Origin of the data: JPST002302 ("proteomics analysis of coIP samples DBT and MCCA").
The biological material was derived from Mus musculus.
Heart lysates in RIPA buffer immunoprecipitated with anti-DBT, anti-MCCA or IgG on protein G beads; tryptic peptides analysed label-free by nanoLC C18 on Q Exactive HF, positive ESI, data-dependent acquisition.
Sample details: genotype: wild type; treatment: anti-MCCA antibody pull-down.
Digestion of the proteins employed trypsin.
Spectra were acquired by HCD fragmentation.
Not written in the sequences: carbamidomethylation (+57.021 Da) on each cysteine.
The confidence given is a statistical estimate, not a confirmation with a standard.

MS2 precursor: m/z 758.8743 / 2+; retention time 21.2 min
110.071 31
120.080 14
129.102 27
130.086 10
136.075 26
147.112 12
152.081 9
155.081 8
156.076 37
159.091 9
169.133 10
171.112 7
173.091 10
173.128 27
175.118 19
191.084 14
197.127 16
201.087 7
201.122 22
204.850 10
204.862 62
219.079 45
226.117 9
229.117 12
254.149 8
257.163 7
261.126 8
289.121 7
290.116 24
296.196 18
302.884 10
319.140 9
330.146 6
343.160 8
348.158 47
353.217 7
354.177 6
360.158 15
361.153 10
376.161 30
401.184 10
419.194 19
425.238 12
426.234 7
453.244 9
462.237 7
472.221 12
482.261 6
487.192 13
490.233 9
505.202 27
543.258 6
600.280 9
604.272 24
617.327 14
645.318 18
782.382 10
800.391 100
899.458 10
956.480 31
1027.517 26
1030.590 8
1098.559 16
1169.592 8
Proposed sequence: SIM[+15.9949]AAAGVPVVEGYH (near certain, 99%)
Modifications: oxidation on M3 | Monoisotopic mass: 1515.7392 Da | Bonds covered: 12 of 14 | Protein's organism: Mus musculus | Observed mass: 1515.734 Da | Termini: one end was not made by the enzyme
Matched peaks: 156.076 y1, 319.140 y2, 376.161 y3, 505.202 y4, 604.272 y5, 800.391 y7, 899.458 y8, 956.480 y9, 1027.517 y10, 1098.559 y11, 1169.592 y12, 201.122 b2, 348.158 b3, 419.194 b4, 490.233 b5, 487.192 y4-H2O, 782.382 y7-H2O, 330.146 b3-H2O, 401.184 b4-H2O, 426.234 b5-CH4SO, 472.221 b5-H2O, 543.258 b6-H2O, 600.280 b7-H2O, 173.128 a2, 462.237 a5, 169.133 internal-VP-CO, 191.084 internal-M[+15.9949]A-CO, 197.127 internal-VP, 219.079 internal-M[+15.9949]A, 229.117 internal-VE, 254.149 internal-GVP, 261.126 internal-IM[+15.9949], 290.116 internal-M[+15.9949]AA, 296.196 internal-VPV, 353.217 internal-GVPV, 361.153 internal-M[+15.9949]AAA, 425.238 internal-PVVE, 482.261 internal-PVVEG, 645.318 internal-PVVEGY, 110.071 immonium H, 136.075 immonium Y